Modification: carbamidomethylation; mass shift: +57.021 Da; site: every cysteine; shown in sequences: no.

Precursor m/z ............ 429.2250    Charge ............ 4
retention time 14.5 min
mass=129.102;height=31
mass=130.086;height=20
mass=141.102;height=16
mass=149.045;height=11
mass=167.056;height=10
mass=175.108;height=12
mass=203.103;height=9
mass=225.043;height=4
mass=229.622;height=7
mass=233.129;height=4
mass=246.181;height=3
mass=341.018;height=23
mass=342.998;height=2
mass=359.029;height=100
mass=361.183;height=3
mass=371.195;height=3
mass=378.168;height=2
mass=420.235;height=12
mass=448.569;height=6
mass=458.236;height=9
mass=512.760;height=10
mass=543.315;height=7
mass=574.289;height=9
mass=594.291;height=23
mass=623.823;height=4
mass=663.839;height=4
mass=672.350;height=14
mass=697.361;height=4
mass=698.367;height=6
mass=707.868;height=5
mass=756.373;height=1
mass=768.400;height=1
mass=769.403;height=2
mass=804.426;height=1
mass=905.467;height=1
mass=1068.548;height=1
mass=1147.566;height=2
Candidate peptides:
1. TTPAPVNQTDREKEK (prob. 0.99)
Mods: none
Molecular formula: C71H120N22O27
Calculated mass: 1712.8693 Da
Precursor error: +0.9 ppm
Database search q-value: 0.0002
Taxon: Homo sapiens
Precursor neutral mass: 1712.871 Da
Assigned peaks: y1-H2O at 129.102, y1-NH3 at 130.086, y11(2+) at 672.350, a2 at 175.108, y9(2+) at 574.289, b2 at 203.103, y11(3+) at 448.569, y12(2+) at 707.868, y10(2+) at 623.823, y11-NH3(2+) at 663.839, b4 at 371.195, y9 at 1147.566, y7 at 905.467, y6 at 804.426

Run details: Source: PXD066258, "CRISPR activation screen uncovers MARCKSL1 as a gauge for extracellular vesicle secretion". The sample is from Homo sapiens. The study asks how cells balance plasma membrane budding and late endosome fusion in extracellular vesicle release, following up a CRISPRa screen that identified MARCKSL1 as a regulator of CD63 surface display. These runs are gel bands from TurboID proximity biotinylation pull-downs used to find MARCKSL1 interaction partners in human cells. Enzyme used for proteolysis: trypsin. MS2 fragmentation method: HCD.